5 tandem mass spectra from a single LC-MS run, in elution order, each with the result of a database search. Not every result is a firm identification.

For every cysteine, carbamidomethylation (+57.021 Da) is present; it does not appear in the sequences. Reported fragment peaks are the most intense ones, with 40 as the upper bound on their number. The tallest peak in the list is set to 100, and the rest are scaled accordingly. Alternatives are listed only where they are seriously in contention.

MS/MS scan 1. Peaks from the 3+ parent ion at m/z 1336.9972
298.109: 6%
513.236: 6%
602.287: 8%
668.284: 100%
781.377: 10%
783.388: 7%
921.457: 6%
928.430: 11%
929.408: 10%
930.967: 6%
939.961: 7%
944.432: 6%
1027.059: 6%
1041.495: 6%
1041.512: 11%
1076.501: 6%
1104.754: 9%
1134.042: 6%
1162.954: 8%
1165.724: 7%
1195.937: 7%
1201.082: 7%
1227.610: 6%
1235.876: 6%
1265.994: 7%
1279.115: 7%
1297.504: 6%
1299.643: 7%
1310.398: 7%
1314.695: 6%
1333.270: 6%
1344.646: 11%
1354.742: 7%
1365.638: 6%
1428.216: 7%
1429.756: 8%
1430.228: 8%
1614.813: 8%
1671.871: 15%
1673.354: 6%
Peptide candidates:
1) EMQSEAGAAGALHGALAAGAIATTFTASQGLLLM(ox)IPNM(ox)YK: 60%
2) something unlisted: 40%
Measured neutral mass: 4007.970 Da
Fragment matches: 668.284 y5; 781.377 y6; 783.388 b17(2+); 921.457 y16-NH3(2+); 928.430 y7; 930.967 b21-NH3(2+); 1041.512 y8; 1279.115 b28(2+); 1314.695 y25(2+); 1428.216 b31(2+); 1614.813 b34(2+)

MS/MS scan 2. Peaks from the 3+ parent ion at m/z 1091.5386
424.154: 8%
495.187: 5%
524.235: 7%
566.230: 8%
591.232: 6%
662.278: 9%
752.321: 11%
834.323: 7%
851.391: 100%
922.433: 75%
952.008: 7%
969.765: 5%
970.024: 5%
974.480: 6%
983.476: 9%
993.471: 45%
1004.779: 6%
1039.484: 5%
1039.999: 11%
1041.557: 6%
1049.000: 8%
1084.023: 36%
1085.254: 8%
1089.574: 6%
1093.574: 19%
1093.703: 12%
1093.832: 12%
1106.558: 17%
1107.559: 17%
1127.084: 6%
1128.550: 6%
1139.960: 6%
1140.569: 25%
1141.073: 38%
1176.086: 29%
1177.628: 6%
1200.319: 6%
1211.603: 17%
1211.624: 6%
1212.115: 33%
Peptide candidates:
1) GAWFEAGDSVDGLKLGFITMAIAAPTEYWR: 90%
Chemical formula: C152H222N36O43S | Mass error: -2.2 ppm | Measured neutral mass: 3271.594 Da | Residues the ladder does not order: G1-A6, G7-D8, S9-V10, D11-A21, P25-R30
Fragment matches: 662.278 b6; 834.323 b8; 851.391 y6; 922.433 y7; 974.480 b19-NH3(2+); 993.471 y8; 1039.484 b20-H2O(2+); 1039.999 b20-NH3(2+); 1084.023 b21(2+); 1106.558 y9; 1107.559 y9 13C; 1127.084 y20(2+); 1140.569 b22(2+); 1141.073 b22(2+) 13C; 1176.086 b23(2+); 1211.603 b24(2+); 1211.624 y22-NH3(2+); 1212.115 b24(2+) 13C

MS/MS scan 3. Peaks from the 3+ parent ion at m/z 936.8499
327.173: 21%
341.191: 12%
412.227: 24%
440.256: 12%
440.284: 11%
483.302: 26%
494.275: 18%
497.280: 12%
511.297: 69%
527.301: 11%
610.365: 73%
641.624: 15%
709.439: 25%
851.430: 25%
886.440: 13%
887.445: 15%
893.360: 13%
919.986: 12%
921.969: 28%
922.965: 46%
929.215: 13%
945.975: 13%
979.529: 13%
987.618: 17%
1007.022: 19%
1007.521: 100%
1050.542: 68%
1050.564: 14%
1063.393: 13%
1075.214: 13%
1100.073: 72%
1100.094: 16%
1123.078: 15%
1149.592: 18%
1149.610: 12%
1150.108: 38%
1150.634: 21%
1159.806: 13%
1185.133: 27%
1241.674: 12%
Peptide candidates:
1) VVQLAVVSGIAAPAISAALAYFDSYRR: 90%
Chemical formula: C129H206N34O36 | Mass error: -2.0 ppm | Measured neutral mass: 2807.528 Da | Residues the ladder does not order: V1-Q3, G9-I10, A12-S24, Y25-R27
Fragment matches: 440.284 b4; 494.275 y3; 709.439 b7; 886.440 y16(2+); 921.969 y17(2+); 1007.022 y19(2+); 1050.542 y20(2+); 1100.073 y21(2+); 1149.610 y22(2+); 1185.133 y23(2+); 1241.674 y24(2+)

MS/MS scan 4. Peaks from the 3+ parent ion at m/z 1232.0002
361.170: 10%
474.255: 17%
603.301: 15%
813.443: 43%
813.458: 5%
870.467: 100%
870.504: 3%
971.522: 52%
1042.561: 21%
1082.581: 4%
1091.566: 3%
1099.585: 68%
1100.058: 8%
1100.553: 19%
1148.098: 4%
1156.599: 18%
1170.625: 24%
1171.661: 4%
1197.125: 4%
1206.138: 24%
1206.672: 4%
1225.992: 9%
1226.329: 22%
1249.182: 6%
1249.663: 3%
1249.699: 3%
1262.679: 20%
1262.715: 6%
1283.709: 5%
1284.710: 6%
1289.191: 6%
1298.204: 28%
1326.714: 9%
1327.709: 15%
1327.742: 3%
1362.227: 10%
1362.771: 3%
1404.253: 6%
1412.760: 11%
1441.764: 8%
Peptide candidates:
1) GVAWYDAVHTPDPITLTTFLLVLAGATGPIELWR: 90%
Chemical formula: C175H265N41O47 | Mass error: +4.9 ppm | Measured neutral mass: 3692.979 Da | Residues the ladder does not order: G1-P11, D12-L20, P29-R34
Fragment matches: 813.458 y6; 870.467 y7; 971.522 y8; 1042.561 y9; 1082.581 y10-NH3; 1099.585 y10; 1100.058 b20(2+); 1100.553 b20(2+) 13C; 1156.599 b21(2+); 1170.625 y11; 1197.125 b22-H2O(2+); 1206.138 b22(2+); 1225.992 precursor-H2O(3+); 1226.329 precursor-NH3(3+); 1249.182 y23(2+); 1249.663 y23(2+) 13C; 1249.699 y23(2+) 13C; 1262.679 b23(2+); 1283.709 y12; 1284.710 y12 13C; 1289.191 b24-H2O(2+); 1298.204 b24(2+); 1326.714 b25(2+); 1362.227 b26(2+); 1412.760 b27(2+)

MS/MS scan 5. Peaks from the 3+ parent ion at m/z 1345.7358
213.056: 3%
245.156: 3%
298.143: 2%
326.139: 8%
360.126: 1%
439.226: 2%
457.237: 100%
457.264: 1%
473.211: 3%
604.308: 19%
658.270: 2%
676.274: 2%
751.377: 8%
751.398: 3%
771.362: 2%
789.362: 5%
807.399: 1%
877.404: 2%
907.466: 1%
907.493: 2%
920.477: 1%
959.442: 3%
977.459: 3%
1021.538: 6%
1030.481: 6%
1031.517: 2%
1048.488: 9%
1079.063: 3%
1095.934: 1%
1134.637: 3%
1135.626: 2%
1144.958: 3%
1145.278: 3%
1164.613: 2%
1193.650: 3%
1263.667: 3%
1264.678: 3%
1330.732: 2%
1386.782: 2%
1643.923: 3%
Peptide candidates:
1) YFTTYLSTAPVVAVLWFTLTASLLIEINRFFPDIL: 90%
Chemical formula: C198H296N40O50 | Mass error: +0.2 ppm | Measured neutral mass: 4034.186 Da | Residues the ladder does not order: Y1-L6, S7-T8, P10-I25, P32-L35
Fragment matches: 457.264 y4; 658.270 b5-H2O; 751.398 y6; 771.362 b6-H2O; 789.362 b6; 907.493 y7; 959.442 b8-H2O; 977.459 b8; 1021.538 y8; 1030.481 b9-H2O; 1048.488 b9; 1134.637 y9; 1135.626 y9 13C; 1263.667 y10; 1264.678 y10 13C

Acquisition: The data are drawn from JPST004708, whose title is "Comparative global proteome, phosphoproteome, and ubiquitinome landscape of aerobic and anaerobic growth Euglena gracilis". Sample organism: Euglena gracilis. Conditions of this sample: strain: NIES-48; material: cells; treatment: anaerobic (sealed, dark, no shaking, 2 days); medium: nitrogen-free modified Cramer-Myers medium pH 3.5; extract: K-epsilon-GG ubiquitin remnant peptide enrichment; method: timsTOF HT, 60 min gradient, DDA. Proteolysis: trypsin.